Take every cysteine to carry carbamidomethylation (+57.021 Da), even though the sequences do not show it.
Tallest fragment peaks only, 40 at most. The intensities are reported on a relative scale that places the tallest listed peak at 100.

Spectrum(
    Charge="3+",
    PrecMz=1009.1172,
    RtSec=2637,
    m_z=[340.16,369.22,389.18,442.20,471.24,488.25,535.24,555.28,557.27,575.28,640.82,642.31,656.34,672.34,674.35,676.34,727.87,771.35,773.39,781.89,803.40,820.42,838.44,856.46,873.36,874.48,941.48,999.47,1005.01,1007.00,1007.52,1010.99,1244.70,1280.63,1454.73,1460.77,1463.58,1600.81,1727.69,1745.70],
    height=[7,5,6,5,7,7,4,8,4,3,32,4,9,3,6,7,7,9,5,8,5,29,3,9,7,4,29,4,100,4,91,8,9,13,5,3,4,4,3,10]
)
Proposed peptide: EELYFQNYM(+15.99)NDPNAPGGQPATQQSGPR
Estimated confidence: fairly high, 90%
Mass error: -0.3 ppm | Cleavages seen: 7 of 26 | Precursor neutral mass: 3024.330 Da
Fragment annotation:
640.82: y13(2+)
941.48: y9
1280.63: y13
1745.70: b14
781.89: y16(2+)
676.34: y14(2+)
340.16: internal NAPG
471.24: y9(2+)
773.39: y7
535.24: b4
1463.58: b11
672.34: y6
1727.69: b14-H2O

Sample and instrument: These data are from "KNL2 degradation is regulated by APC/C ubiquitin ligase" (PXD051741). Taxon: Arabidopsis thaliana. Sample details: extract: IgG bead affinity purification, in-gel tryptic digest. Proteins were cut into peptides with trypsin. MS used: maXis.